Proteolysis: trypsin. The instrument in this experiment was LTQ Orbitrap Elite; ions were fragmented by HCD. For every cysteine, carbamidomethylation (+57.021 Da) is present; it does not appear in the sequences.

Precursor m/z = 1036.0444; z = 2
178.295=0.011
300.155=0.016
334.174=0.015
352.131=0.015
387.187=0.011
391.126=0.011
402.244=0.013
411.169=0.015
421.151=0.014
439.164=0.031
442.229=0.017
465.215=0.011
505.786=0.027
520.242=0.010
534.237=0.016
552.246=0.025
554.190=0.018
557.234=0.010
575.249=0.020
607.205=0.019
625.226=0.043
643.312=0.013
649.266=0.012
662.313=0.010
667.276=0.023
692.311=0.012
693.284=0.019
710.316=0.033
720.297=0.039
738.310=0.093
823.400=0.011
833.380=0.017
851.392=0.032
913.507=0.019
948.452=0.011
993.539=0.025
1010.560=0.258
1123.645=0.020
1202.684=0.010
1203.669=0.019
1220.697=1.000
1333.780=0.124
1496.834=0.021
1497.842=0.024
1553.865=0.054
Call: IADSMGYIPLPPSVVEQVR 99%
Intensity explained: 88%; Measured neutral mass: 2070.074 Da; Order taken from the database: I1-D3, P12-E16, Q17-R19
Fragment annotation:
300.155 → b3
334.174 → internal GYI
352.131 → internal MGY
387.187 → b4
391.126 → internal DSMG
402.244 → y3
439.164 → internal SMGY
465.215 → internal MGYI
505.786 → y9++
557.234 → b6-H2O
575.249 → b6
710.316 → a7
720.297 → b7-H2O
738.310 → b7
823.400 → a8
833.380 → b8-H2O
851.392 → b8
913.507 → y8
948.452 → b9
993.539 → y9-NH3
1010.560 → y9
1123.645 → y10
1202.684 → y11-H2O
1203.669 → y11-NH3
1220.697 → y11
1333.780 → y12
1496.834 → y13
1497.842 → y13 M+1
1553.865 → y14